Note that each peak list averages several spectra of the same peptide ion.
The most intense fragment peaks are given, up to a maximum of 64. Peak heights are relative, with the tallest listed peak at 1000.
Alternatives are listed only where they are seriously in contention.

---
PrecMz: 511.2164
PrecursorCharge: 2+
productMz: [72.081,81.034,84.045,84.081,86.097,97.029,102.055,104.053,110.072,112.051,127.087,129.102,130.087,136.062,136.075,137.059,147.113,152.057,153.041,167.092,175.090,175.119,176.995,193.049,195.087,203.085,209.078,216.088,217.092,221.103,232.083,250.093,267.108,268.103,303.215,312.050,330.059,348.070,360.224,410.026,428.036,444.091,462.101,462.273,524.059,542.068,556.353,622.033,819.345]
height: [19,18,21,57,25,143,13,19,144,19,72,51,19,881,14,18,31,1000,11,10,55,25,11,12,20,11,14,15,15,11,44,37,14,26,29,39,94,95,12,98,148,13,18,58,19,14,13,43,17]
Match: AMNDDDAAAK [fairly confident, 90%]
Formula: C39H64N12O18S | Calculated monoisotopic mass: 1020.4182 Da | Intensity explained: 8% | Cleavages seen: 3 of 9 | Stretches of unproven order: A1-M2, N3-D6
Peaks accounted for: 147.113 y1, 360.224 y4, 819.345 y8, 203.085 b2, 129.102 y1-H2O, 130.087 y1-NH3, 175.090 a2, 84.081 K-NH3 immonium, 104.053 M immonium

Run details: Sample species: Escherichia coli. The data were collected using HCD fragmentation.